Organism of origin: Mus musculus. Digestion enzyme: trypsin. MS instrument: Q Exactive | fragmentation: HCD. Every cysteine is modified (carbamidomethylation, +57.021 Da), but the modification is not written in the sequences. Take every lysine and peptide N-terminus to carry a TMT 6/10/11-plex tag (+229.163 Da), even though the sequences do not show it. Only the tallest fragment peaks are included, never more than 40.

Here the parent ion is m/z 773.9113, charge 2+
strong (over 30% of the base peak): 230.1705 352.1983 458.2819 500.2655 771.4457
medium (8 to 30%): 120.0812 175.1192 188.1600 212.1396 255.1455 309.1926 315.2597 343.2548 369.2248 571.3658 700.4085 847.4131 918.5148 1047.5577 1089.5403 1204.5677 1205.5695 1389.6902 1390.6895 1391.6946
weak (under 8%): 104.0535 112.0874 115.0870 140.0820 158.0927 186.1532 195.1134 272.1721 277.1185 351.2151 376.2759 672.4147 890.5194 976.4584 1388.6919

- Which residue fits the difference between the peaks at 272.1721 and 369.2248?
  Difference 97.0527, in line with proline (P) (residue mass 97.0528).

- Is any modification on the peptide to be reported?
  No modifications to list.

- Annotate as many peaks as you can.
  104.0535 [Imm-M], 112.0874 [Imm-R-NH3], 120.0812 [Imm-F], 158.0927 [y1-NH3], 175.1192 [y1], 195.1134 [int PP], 230.1705 [whole tag], 255.1455 [y2-NH3], 272.1721 [y2], 277.1185 [int FE], 315.2597 [a1], 343.2548 [b1], 351.2151 [y3-H2O], 352.1983 [y3-NH3], 369.2248 [y3], 458.2819 [b2], 500.2655 [y4], 571.3658 [b3], 672.4147 [a4], 700.4085 [b4], 771.4457 [b5], 847.4131 [y7], 890.5194 [a6], 918.5148 [b6], 976.4584 [y8], 1047.5577 [b7], 1089.5403 [y9], 1204.5677 [y10], 1205.5695 [y10 isotope]

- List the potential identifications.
    IDLEAFEMPPR (secure, 99%)

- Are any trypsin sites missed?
  Zero.

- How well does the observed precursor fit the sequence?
  Error in ppm: +1.1 (calculated m/z 773.9105).

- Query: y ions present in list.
  y1, y2, y3, y4, y7, y8, y9 and y10.